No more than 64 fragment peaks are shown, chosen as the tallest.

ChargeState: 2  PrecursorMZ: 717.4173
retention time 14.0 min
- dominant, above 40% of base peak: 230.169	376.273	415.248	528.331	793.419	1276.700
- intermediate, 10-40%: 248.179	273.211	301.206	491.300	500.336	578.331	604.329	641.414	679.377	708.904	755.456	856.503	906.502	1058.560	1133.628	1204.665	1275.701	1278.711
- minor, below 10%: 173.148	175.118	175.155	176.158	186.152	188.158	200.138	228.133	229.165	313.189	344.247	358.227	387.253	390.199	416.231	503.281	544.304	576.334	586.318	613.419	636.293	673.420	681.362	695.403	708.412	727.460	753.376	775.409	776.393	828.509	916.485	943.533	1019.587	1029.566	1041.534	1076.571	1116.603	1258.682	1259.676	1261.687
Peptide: (+229.16)-ANLINTSDK(+229.16)
Certainty: 0.99
Formula: C56[13C]8H110N14[15N]2O20
Calculated monoisotopic mass: 1432.8291 Da
Precursor mass error: -6.3 ppm
Explained intensity: 75%
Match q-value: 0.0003
Order not fixed by the main ion series: none
Annotated peaks: 376.27 -> y1 | 491.30 -> y2 | 578.33 -> y3 | 679.38 -> y4 | 793.42 -> y5 | 906.50 -> y6 | 1019.59 -> y7 | 1133.63 -> y8 | 301.21 -> b1 | 415.25 -> b2 | 528.33 -> b3 | 641.41 -> b4 | 755.46 -> b5 | 856.50 -> b6 | 943.53 -> b7 | 1058.56 -> b8 | 775.41 -> y5-H2O | 776.39 -> y5-NH3 | 1116.60 -> y8-NH3 | 1041.53 -> b8-NH3 | 273.21 -> a1 | 387.25 -> a2 | 500.34 -> a3 | 613.42 -> a4 | 727.46 -> a5 | 828.51 -> a6 | 708.41 -> precursor-H2O^2 | 708.90 -> precursor-NH3^2 | 200.14 -> internal-NL-CO | 228.13 -> internal-NL | 230.17 -> whole tag

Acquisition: Proteins were digested with trypsin. Fragmentation | HCD.